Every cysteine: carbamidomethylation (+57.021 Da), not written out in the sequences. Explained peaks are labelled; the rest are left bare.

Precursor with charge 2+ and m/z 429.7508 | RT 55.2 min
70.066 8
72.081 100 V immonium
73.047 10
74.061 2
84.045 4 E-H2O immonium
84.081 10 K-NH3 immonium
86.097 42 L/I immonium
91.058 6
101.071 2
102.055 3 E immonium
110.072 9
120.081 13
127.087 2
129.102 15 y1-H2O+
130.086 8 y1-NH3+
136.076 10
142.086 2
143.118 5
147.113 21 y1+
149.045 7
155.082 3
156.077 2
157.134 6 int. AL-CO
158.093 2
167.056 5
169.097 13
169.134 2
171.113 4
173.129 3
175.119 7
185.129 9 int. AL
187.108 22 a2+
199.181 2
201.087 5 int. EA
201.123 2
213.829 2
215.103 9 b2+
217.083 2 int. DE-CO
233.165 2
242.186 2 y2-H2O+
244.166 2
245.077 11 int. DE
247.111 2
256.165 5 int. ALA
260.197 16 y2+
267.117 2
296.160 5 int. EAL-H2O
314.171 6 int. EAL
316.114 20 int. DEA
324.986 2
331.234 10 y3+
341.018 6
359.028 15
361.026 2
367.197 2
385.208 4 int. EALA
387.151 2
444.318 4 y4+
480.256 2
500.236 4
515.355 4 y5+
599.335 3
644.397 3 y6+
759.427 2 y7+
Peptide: VDEALALK, 0.99
Molecular formula: C38H67N9O13; Monoisotopic mass: 857.4858 Da; Bonds covered: 7 of 7; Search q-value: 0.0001; Neutral mass: 857.487 Da; Order taken from the database: none

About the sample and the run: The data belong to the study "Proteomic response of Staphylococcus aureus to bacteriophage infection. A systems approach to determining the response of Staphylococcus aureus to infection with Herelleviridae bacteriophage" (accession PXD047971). The sample was prepared from Staphylococcus aureus. The sample: strain: SA191REV (sequence type 239); material: cells; medium: LB. Peptides were produced with trypsin as the protease. Acquisition instrument: Q Exactive HF.